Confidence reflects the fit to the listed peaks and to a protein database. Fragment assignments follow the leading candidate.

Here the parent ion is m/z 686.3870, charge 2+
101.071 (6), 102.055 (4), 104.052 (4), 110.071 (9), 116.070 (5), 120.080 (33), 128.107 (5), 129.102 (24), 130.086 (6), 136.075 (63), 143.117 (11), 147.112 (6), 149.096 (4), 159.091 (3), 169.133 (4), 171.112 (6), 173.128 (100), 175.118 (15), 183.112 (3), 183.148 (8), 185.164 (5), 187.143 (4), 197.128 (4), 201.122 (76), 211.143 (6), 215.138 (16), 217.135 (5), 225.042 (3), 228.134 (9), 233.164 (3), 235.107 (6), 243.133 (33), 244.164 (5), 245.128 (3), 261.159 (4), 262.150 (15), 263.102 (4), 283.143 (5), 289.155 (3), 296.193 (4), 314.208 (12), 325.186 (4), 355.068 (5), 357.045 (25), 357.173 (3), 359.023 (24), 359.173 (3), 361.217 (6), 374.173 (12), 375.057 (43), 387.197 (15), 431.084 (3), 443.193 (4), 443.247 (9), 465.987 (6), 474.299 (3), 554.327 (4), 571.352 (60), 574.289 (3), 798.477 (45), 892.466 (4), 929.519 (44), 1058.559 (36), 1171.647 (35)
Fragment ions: 102.06 Imm-E, 104.05 Imm-M, 173.13 a2, 175.12 y1, 183.11 b2-H2O, 183.15 int. PL-CO, 201.12 b2, 211.14 int. PL, 215.14 int. LE-CO, 228.13 int. LN, 243.13 int. LE, 262.15 y2, 296.19 b3-H2O, 314.21 b3, 325.19 int. LNP, 359.17 int. MLN, 361.22 y3, 374.17 int. LEM, 443.25 b4, 474.30 y4, 554.33 y5-NH3, 571.35 y5, 574.29 b5, 798.48 y7, 929.52 y8, 1058.56 y9, 1171.65 y10
Top hit: TVLEMLNPLVSR, very high
PTMs: none
Molecular formula: C60H106N16O18S
Theoretical neutral mass: 1370.7592 Da
Mass error: +0.2 ppm
Cleavages seen: 9 of 11
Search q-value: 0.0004
Neutral mass: 1370.759 Da
Residues the ladder does not order: T1-V2, L6-N7

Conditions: The proteins were cleaved with trypsin. The experiment used Q Exactive as its mass spectrometer. The software merged each recognised isotope cluster into one peak at charge 1.